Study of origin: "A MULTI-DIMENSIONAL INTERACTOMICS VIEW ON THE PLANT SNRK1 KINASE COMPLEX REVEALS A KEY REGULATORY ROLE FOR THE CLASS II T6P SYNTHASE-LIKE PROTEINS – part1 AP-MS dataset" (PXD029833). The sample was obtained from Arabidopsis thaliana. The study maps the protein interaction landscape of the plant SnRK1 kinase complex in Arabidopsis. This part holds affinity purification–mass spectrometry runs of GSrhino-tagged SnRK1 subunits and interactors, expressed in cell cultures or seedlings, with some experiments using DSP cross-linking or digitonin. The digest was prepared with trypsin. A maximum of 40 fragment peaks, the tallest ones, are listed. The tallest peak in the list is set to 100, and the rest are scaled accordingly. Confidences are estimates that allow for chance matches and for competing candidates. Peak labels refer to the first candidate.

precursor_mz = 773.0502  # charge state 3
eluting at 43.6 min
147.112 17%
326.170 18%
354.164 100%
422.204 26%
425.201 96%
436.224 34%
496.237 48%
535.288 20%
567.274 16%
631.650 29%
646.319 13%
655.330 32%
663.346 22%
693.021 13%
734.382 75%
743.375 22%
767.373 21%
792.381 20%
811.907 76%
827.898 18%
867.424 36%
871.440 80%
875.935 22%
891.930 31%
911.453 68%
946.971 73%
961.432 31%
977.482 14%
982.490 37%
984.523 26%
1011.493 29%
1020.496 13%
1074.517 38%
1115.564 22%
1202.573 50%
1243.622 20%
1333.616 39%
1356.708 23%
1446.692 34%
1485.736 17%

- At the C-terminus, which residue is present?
  Lysine, K.

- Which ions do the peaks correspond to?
  147.11: y1 | 422.20: y4 | 535.29: y5 | 663.35: y6 | 734.38: y7 | 871.44: y8 | 436.22: y8²⁺ | 984.52: y9 | 1115.56: y10 | 1243.62: y11 | 1356.71: y12 | 1485.74: y13 | 743.38: y13²⁺ | 811.91: y14²⁺ | 875.94: y15²⁺ | 911.45: y16²⁺ | 946.97: y17²⁺ | 982.49: y18²⁺ | 655.33: y18³⁺ | 693.02: y19³⁺ | 354.16: b3 | 425.20: b4 | 496.24: b5 | 567.27: b6 | 961.43: b9 | 1074.52: b10 | 1202.57: b11 | 1333.62: b12 | 1446.69: b13 | 792.38: b14²⁺ | 827.90: b15²⁺ | 891.93: b16²⁺ | 1020.50: b19²⁺ | 646.32: y6-NH3 | 867.42: y15-NH3²⁺ | 1011.49: b19-H2O²⁺ | 326.17: a3 | 767.37: prec-NH3³⁺

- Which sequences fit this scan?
  [Gln->pyro-Glu]-QELAAAQHEIQMLHAQIGSMK (99%)